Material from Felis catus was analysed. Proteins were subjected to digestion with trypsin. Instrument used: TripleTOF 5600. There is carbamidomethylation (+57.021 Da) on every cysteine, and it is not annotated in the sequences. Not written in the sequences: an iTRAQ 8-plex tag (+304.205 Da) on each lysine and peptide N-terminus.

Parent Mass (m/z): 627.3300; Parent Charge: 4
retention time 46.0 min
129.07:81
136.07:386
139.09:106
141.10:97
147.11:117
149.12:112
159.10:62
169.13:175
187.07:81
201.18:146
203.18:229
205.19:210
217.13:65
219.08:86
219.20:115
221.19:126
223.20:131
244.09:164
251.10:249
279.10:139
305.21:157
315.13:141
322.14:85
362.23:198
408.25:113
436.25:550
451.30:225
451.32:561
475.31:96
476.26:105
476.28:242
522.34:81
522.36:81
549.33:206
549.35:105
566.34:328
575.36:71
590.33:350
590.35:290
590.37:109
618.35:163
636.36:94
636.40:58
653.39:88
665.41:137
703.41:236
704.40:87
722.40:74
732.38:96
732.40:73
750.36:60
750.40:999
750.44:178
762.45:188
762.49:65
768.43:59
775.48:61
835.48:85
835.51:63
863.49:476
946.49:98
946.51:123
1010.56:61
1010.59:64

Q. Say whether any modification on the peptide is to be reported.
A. No, nothing to report.

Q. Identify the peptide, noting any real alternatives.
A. {"GIDIQDVSMVVNYDMAK": 0.95}

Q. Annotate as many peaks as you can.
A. y1 451.32, y2 522.36, y3 653.39, y4 768.43, b1 362.23, b2 475.31, b3 590.35, b6 946.51, y3-NH3 636.36, y4-H2O 750.40, imm. Y 136.07

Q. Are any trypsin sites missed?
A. It has none.

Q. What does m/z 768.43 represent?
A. The identity of the m/z 768.43 peak is y4: the last 4 residues (DMAK), charge 1+.

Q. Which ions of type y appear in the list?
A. y1, y2, y3 and y4.

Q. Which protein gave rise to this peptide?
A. RNA helicase (DDX23, A0ABI8AK05), residues 727 to 743.